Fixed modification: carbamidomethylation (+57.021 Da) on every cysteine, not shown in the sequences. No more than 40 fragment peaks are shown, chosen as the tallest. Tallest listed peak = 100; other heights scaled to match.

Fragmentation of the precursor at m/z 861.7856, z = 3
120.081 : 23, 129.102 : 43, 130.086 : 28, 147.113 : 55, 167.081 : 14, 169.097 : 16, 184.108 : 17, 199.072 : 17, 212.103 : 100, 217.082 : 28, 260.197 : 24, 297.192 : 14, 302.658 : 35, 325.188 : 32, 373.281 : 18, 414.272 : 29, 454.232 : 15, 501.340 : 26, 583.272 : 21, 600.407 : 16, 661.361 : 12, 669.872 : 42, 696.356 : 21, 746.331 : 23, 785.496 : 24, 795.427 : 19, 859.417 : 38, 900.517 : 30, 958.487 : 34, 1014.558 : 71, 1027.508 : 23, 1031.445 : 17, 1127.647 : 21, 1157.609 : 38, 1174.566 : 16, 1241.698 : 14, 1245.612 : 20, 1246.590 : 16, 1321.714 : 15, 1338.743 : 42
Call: YPLNEELVSEAPNINDNAVQLIK (99%)
Formula: C114H183N29O39 | Precursor error: +4.7 ppm | Explained intensity: 81% | Species: Brachypodium distachyon | Observed mass: 2582.335 Da
Labelled peaks:
147.113 → y1
260.197 → y2
373.281 → y3
501.340 → y4
600.407 → y5
785.496 → y7
900.517 → y8
1014.558 → y9
1127.647 → y10
1241.698 → y11
1338.743 → y12
669.872 → y12++
746.331 → b6
859.417 → b7
958.487 → b8
1174.566 → b10
1245.612 → b11
129.102 → y1-H2O
130.086 → y1-NH3
1321.714 → y12-NH3
661.361 → y12-NH3++
1027.508 → b9-H2O
169.097 → internal AP
184.108 → internal PN-CO
199.072 → internal SE-H2O
212.103 → internal PN
217.082 → internal SE
325.188 → internal PLN
454.232 → internal PLNE
583.272 → internal PLNEE
696.356 → internal PLNEEL

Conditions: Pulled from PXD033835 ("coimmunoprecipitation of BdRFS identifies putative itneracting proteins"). Taxonomy: Brachypodium distachyon. Conditions of this sample: material: leaf; health: healthy; extract: co-immunoprecipitation eluate, in-gel trypsin digest. Proteins were subjected to digestion with trypsin. The peptide ions were fragmented by HCD; the mass spectrometer was Q Exactive HF.